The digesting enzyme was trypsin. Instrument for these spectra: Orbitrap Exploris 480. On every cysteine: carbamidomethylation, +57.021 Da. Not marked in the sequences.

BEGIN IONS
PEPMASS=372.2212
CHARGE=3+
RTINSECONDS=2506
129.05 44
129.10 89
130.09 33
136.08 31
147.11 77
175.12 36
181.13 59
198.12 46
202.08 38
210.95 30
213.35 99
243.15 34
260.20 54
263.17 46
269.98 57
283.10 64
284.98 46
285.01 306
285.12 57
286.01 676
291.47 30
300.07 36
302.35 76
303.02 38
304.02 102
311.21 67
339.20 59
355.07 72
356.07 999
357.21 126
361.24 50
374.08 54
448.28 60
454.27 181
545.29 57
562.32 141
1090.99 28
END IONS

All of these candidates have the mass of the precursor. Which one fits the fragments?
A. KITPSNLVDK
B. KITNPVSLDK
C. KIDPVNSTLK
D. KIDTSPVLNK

It's C: KIDPVNSTLK.

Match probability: 0.99
Assignments:
- y1-H2O, 129.10
- y1-NH3, 130.09
- y1, 147.11
- y2, 260.20
- b3-H2O, 339.20
- b3, 357.21
- y3, 361.24
- y4, 448.28
- b4, 454.27
- y5-NH3, 545.29
- y5, 562.32